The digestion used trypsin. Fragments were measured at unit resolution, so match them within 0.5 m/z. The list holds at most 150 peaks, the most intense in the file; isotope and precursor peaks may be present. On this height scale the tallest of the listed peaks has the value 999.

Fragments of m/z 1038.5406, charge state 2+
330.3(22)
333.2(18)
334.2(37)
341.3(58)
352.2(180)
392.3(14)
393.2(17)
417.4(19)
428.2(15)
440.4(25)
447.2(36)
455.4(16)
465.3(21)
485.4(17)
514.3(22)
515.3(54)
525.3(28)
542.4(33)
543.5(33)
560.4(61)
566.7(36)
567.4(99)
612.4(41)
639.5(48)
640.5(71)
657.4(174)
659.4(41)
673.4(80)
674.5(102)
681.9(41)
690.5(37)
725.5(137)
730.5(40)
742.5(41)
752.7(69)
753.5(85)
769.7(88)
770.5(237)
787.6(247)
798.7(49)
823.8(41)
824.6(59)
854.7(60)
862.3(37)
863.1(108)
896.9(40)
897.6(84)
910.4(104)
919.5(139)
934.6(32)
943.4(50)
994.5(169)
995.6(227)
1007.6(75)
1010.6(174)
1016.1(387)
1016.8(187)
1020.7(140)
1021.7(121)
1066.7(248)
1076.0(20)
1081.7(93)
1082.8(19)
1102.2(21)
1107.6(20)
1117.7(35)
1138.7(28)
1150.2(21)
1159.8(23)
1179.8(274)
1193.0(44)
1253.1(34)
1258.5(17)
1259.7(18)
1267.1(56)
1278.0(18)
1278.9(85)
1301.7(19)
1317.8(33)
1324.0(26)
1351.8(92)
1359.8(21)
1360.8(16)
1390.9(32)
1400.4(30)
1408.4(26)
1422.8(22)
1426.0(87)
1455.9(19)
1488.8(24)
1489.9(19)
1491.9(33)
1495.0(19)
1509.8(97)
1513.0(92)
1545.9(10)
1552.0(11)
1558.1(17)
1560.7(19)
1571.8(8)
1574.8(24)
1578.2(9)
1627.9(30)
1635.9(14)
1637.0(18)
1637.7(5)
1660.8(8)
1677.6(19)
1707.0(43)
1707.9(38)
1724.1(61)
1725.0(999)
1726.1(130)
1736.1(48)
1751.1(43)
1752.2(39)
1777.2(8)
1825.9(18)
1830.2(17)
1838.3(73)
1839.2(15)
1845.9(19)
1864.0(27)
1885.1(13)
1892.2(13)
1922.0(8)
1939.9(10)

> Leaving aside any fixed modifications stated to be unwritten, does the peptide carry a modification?
Yes, this peptide has a heavy SILAC label on R20.

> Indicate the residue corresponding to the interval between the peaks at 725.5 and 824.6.
Peak-to-peak difference 99.1; matches valine (V), residue mass 99.1.

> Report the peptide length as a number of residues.
Number of residues: 20.

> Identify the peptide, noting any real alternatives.
THIPDSFVIAGNVGTPEGVR[+10.0083] (confidence 99%)

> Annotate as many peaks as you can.
341.3 -> y3 | 352.2 -> b3 | 567.4 -> y5 | 725.5 -> y7 | 770.5 -> a7 | 824.6 -> y8 | 863.1 -> y17²⁺ | 897.6 -> b8 | 919.5 -> y18²⁺ | 995.6 -> y10 | 1010.6 -> b9 | 1066.7 -> y11 | 1081.7 -> b10 | 1082.8 -> b10+i | 1138.7 -> b11 | 1179.8 -> y12 | 1278.9 -> y13 | 1351.8 -> b13 | 1390.9 -> b14-H2O | 1426.0 -> y14 | 1491.9 -> b15-H2O | 1509.8 -> b15 | 1513.0 -> y15 | 1627.9 -> y16 | 1707.0 -> y17-H2O | 1725.0 -> y17 | 1726.1 -> y17+i

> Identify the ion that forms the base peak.
The annotation at m/z 1725.0 is y17, which stands for the last 17 residues (PDSFVIAGNVGTPEGVR), charge 1+.

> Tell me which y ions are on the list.
y3, y5, y7, y8, y10, y11, y12, y13, y14, y15, y16, y17 and y18.

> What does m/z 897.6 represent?
The ion at m/z 897.6 is b8, corresponding to the first 8 residues (THIPDSFV), charge 1+.

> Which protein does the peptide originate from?
GMP reductase (guaC, A6QGN9), residues 135 to 154.